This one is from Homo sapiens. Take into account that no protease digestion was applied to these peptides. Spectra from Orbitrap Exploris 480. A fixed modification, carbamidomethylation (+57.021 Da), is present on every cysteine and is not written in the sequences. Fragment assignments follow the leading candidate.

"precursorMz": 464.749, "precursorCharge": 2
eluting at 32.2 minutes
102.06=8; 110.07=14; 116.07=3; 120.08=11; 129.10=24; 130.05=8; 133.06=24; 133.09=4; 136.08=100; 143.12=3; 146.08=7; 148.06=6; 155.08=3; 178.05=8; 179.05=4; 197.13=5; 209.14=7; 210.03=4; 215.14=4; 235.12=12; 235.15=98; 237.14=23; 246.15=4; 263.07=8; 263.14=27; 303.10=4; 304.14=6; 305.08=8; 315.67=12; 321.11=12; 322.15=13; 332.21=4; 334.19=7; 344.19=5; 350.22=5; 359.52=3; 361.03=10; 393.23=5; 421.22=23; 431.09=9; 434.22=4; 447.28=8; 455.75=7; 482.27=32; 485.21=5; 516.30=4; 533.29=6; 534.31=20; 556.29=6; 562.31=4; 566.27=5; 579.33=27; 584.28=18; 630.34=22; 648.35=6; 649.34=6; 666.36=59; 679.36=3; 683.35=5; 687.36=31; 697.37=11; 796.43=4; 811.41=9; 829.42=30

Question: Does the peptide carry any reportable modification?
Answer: No, there is none to report.

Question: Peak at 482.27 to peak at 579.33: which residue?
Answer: A residue mass of 97.05, that of proline (P), matches the observed gap of 97.06.

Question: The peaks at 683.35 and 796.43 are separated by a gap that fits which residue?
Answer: The observed gap, 113.08, agrees with the residue mass of leucine or isoleucine (L/I), 113.08.

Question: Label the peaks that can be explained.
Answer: 136.08 immonium Y | 235.15 a2 | 666.36 y6 | 482.27 y4 | 829.42 y7 | 579.33 y5 | 263.14 b2 | 133.06 y1 | 421.22 internal SPHV | 237.14 internal HV | 584.28 b5 | 110.07 immonium H | 322.15 internal SPH | 235.12 internal PH | 811.41 y7-H2O | 334.19 internal PHV | 209.14 internal HV-CO | 455.75 parent-H2O++ | 649.34 y6-NH3 | 304.14 internal SPH-H2O | 556.29 a5 | 648.35 y6-H2O | 485.21 internal YSPH | 350.22 internal HVL | 566.27 b5-H2O | 683.35 b6 | 796.43 b7 | 246.15 y2 | 562.31 y5-NH3

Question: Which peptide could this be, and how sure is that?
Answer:
* VYSPHVLN (0.99)

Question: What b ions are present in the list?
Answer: b2, b5, b6 and b7.